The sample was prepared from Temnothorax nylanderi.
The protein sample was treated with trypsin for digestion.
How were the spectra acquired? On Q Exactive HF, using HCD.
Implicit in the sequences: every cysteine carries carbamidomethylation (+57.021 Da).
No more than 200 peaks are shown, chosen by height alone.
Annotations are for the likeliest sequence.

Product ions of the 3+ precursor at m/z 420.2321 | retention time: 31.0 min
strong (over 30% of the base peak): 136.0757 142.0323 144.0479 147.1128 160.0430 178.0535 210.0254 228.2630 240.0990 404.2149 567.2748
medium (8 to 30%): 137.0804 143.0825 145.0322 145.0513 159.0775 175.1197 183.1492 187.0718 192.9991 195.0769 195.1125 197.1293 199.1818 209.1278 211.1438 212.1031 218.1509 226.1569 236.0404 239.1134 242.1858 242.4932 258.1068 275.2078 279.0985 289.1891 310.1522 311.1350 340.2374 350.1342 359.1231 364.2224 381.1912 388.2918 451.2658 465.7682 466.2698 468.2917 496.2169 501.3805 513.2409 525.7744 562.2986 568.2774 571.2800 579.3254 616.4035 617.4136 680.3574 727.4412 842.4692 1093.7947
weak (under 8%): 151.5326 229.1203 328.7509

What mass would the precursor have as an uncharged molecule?
With 1.00728 as the proton mass, (m/z − 1.00728) × 3 = 1257.674 Da.

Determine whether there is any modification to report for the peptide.
No modification to report.

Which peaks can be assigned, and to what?
147.1128 y1; 218.1509 y2; 289.1891 y3; 404.2149 y4; 567.2748 y5; 680.3574 y6; 226.1569 b2; 451.2658 b4; 579.3254 b5; 209.1278 b2-17; 562.2986 b5-17; 258.1068 int DAA; 350.1342 int YDA; 136.0757 Y immonium; 137.0804 Y immonium iso1; 568.2774 y5 iso1

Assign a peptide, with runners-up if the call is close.
KPPQQIYDAAK 99%

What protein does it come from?
Lipid storage droplets surface-binding protein 2-like isoform X1 (LOC112454725, A0A6J1PQP6, Temnothorax curvispinosus), residues 118 to 128 (shared; other genes: 1).